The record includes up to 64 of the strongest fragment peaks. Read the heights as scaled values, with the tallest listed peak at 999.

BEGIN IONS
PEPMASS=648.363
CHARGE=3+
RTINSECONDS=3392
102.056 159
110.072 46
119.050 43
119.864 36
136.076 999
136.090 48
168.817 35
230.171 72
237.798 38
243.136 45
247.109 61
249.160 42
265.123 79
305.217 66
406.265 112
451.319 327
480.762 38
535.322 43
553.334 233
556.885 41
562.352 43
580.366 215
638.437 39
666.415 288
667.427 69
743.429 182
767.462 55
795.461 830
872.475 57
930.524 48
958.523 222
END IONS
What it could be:
* (tmtpro)-TFLEYLEYEK(tmtpro)	99%
Molecular formula: C80[13C]14H141N13[15N]4O26; Calculated mass: 1942.0585 Da; Share of listed intensity explained: 84%; Cleavages seen: 9 of 9; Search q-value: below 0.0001; Order not fixed by the main ion series: none
Interpreted peaks:
ion	m/z
immonium E	102.056
immonium Y	136.076
internal LE	243.136
intact tag	305.217
b1	406.265
y1	451.319
b2-H2O	535.322
b2	553.334
y2-H2O	562.352
y2	580.366
b3	666.415
y3	743.429
a4	767.462
b4	795.461
y4	872.475
b5	958.523

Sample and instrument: Sample organism: Mus musculus. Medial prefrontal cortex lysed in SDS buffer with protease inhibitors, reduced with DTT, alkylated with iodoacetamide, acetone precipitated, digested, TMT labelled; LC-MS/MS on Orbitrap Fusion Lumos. Conditions of this sample: material: medial prefrontal cortex. Protease for the digest: trypsin. The experiment used Orbitrap Fusion Lumos as its mass spectrometer.